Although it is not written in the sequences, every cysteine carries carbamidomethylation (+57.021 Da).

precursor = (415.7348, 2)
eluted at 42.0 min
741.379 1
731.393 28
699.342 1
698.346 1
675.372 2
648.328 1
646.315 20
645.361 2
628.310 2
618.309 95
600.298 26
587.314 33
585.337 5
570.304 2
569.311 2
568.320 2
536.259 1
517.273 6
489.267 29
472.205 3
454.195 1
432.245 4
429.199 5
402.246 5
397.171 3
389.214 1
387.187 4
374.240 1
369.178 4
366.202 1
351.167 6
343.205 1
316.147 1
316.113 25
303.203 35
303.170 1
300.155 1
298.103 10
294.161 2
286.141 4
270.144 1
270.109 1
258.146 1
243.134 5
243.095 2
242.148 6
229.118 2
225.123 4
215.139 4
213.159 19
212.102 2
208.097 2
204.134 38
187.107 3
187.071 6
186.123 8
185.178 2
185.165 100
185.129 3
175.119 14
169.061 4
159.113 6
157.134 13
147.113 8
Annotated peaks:
147.113 → y1 +K
204.134 → y2 +G
303.203 → y3 +V
432.245 → y4 +E
489.267 → y5 +G
618.309 → y6 +E
731.393 → y7 +I
366.202 → y7²⁺
213.159 → b2 +VI
186.123 → y2-H2O
187.107 → y2-NH3
600.298 → y6-H2O
185.165 → a2
169.061 → internal-EG-H2O
187.071 → internal-EG
215.139 → internal-IE-CO
225.123 → internal-IE-H2O
229.118 → internal-EV
243.134 → internal-IE
286.141 → internal-GEV
298.103 → internal-EGE-H2O
300.155 → internal-IEG
316.113 → internal-EGE
429.199 → internal-IEGE
Best hit: VIEGEVGK - 0.99
Elemental formula: C36H63N9O13
Calculated mass: 829.4545 Da
Mass error: +0.6 ppm
Share of listed intensity explained: 73%
Backbone bonds with an ion: 7 of 7
Measured neutral mass: 829.455 Da
Order taken from the database: none

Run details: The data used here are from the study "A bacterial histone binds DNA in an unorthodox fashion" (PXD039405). The sample: organism: Bdellovibrio bacteriovorus; material: cells; extract: whole cell extract; method: Q Exactive, HCD, 120 min gradient. Protease: trypsin. Fragmentation | HCD.